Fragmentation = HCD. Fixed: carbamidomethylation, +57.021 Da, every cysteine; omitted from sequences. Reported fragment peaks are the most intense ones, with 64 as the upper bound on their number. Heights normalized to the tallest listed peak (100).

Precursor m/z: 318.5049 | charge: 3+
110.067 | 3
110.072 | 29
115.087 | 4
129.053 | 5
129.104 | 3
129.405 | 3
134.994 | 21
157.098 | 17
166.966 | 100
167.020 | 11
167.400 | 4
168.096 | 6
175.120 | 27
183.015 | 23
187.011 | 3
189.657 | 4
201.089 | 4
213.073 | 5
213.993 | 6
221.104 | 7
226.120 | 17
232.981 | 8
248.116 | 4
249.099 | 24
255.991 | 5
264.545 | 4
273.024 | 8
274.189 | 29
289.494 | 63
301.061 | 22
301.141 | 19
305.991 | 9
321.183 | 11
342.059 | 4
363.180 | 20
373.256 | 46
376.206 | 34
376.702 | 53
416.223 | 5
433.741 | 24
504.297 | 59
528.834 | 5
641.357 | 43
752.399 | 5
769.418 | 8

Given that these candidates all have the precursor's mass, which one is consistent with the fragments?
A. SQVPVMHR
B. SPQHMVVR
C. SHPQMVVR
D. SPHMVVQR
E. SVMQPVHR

Answer: B
Matching b and y ions: 2 for A, 8 for B, 5 for C, 3 for D and 2 for E.

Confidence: secure, 99%
Peak annotations: [(110.072, "immonium H"), (157.098, "a2+"), (175.120, "y1+"), (226.120, "internal-PQ"), (274.189, "y2+"), (289.494, "y7+++"), (321.183, "y5++"), (363.180, "internal-PQH"), (373.256, "y3+"), (376.702, "y6-NH3++"), (433.741, "y7++"), (504.297, "y4+"), (641.357, "y5+"), (769.418, "y6+")]